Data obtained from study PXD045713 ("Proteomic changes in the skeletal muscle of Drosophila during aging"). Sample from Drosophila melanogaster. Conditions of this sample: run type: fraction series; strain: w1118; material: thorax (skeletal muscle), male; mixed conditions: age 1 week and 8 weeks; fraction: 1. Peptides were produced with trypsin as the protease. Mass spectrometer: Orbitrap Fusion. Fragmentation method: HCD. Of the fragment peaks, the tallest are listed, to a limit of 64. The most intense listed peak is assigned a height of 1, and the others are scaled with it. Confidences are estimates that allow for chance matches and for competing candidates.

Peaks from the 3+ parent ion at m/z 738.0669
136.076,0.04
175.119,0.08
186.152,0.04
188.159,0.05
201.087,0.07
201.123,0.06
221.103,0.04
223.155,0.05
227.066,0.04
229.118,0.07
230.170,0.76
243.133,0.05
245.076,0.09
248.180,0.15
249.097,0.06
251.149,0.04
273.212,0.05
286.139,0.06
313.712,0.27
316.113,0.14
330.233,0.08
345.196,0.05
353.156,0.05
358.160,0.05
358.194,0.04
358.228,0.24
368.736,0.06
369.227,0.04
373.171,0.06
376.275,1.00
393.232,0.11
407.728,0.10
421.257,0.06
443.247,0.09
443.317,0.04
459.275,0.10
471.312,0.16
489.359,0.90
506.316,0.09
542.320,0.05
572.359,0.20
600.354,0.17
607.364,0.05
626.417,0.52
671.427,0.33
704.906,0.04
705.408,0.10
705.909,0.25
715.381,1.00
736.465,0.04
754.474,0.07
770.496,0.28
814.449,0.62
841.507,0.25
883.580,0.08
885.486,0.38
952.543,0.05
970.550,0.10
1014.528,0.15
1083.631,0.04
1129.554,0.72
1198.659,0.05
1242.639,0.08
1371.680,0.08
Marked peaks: 376.275 y1, 489.359 y2, 626.417 y3, 313.712 y3^2+, 754.474 y4, 841.507 y5, 421.257 y5^2+, 970.550 y6, 1083.631 y7, 542.320 y7^2+, 1198.659 y8, 358.228 b1, 471.312 b2, 600.354 b3, 715.381 b4, 814.449 b5, 885.486 b6, 1014.528 b7, 1129.554 b8, 1242.639 b9, 1371.680 b10, 736.465 y4-18, 369.227 y4-17^2+, 952.543 y6-18, 330.233 a1, 443.317 a2, 572.359 a3, 201.087 int. AE, 201.123 int. DL-28, 223.155 int. HL-28, 227.066 int. ED-18, 229.118 int. DL, 243.133 int. IE, 245.076 int. ED, 251.149 int. HL, 286.139 int. DVA, 316.113 int. AED, 353.156 int. SQH, 358.160 int. IED, 230.170 tag ion
First choice: [+229.1629]-QIEDVAEDLESQHLK[+229.1629]
Est. probability: 99%
Could also be: none close
Calculated mass: 2211.1789 Da; Protein match: Gastrulation defective protein 1 homolog (CG5543, Q9W1J3); Protein's organism: Drosophila melanogaster; Neutral mass: 2211.179 Da